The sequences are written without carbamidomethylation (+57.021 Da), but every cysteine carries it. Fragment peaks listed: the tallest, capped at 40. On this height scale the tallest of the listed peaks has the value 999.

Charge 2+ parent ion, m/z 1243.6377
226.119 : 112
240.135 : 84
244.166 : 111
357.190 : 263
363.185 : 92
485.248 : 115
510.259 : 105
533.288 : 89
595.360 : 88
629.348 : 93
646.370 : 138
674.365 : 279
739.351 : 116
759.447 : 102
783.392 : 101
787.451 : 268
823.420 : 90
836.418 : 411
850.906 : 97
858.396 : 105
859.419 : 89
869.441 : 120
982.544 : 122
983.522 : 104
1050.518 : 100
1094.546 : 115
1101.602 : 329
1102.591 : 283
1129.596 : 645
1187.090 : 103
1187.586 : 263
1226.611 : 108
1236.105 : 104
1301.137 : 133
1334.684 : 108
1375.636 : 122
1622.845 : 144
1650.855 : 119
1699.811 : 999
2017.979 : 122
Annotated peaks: y3 +SEK 363.19 | y4 +F 510.26 | y6 +QT 739.35 | y7 +P 836.42 | y12 1375.64 | y15 +PQV 1699.81 | y21^2 1187.09 | b3 +IWG 357.19 | b6 +LGF 674.37 | b7 +L 787.45 | b15 1650.86 | a6 646.37 | a15 1622.85 | internal PQ 226.12 | y21^2 M+1 1187.59
Shortlist:
#1 IWGLGFLPQVSTDLTPQTFSEK and a sodium ion in place of a proton (+21.982 Da), position not fixed by the fragments (0.40)

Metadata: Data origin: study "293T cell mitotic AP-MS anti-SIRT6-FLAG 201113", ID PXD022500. The specimen is from Homo sapiens. Protein cleavage by trypsin. Fragmentation by HCD; spectra measured on Q Exactive HF.